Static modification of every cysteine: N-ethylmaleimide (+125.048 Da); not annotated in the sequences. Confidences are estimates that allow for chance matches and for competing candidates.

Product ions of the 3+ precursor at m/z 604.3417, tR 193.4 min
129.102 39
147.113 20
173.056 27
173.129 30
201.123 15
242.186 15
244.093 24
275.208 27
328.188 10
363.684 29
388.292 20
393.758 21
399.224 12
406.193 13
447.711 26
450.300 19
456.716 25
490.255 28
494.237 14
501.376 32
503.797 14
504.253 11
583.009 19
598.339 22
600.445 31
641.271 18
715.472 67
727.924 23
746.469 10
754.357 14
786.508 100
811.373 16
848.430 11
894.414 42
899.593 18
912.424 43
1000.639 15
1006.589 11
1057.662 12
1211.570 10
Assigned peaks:
129.102 y1-H2O
147.113 y1
173.056 b2
242.186 int LK
244.093 b3
275.208 y2
328.188 int DVL
388.292 y3
393.758 y7(2+)
399.224 int LADV
406.193 b8(2+)
447.711 b9-H2O(2+)
450.300 y8(2+)
456.716 b9(2+)
494.237 b5
501.376 y4
504.253 b10-H2O(2+)
583.009 precursor-CH4SO(3+)
598.339 precursor-H2O(3+)
600.445 y5
641.271 b6
715.472 y6
727.924 y13(2+)
754.357 b7
786.508 y7
811.373 b8
848.430 b9-CH4SO
894.414 b9-H2O
899.593 y8
912.424 b9
1000.639 y9
1057.662 y10
1211.570 b12
Best hit: DGALHM[Oxidation]IGTLADVLLKK
Assignment confidence: 0.99
Other contenders: none close
Mods: oxidation on M6 | Elemental formula: C80H139N21O24S | Share of listed intensity explained: 86% | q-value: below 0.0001 | Source protein: GH01576p (msk, Q86NK4) | Protein positions: 432-448 | Species: Drosophila melanogaster | Neutral mass: 1810.003 Da | Residues whose order the peaks leave open: D1-G2

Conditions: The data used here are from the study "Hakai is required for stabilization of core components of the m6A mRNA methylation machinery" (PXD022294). Species: Drosophila melanogaster. Recorded for this sample: strain: S2R+; material: cells; genotype: control knockdown (lacZ dsRNA). Proteins were cut into peptides with trypsin. The mass spectrometer used was Q Exactive Plus, with HCD as the fragmentation method.